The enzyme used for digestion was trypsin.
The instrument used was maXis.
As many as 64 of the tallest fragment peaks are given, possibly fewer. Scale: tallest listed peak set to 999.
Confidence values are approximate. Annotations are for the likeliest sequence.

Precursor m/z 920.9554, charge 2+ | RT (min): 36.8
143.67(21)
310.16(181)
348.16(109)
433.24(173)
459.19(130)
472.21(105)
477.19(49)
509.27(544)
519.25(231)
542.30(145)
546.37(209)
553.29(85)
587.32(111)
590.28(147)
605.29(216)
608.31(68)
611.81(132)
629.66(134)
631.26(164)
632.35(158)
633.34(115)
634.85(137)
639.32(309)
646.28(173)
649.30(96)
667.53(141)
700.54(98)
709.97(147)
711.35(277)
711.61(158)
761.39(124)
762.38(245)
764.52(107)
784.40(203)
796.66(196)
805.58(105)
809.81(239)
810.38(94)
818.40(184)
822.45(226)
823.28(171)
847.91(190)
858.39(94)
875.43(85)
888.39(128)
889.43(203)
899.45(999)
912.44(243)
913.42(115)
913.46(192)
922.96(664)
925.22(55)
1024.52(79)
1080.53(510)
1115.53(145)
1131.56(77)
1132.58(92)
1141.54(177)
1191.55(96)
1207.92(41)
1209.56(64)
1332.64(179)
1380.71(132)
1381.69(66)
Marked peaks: 509.27 (y4), 822.45 (y7 +LAE), 1080.53 (y11), 1209.56 (y12 +E), 605.29 (y12++), 348.16 (b3 +FEA), 632.35 (b5 +LK(carb)), 761.39 (b6 +E), 818.40 (b7 +G), 875.43 (b8 +G), 1132.58 (b11 +GSL), 1332.64 (b13 +AE), 847.91 (b16++ +YQA), 1191.55 (y12-H2O), 858.39 (b8-NH3), 1115.53 (b11-NH3), 912.44 (prec-NH3++)
Ranking:
* FEALK(carb)EGGGSLAEYQAK (confidence 45%)
Precursor neutral mass: 1839.896 Da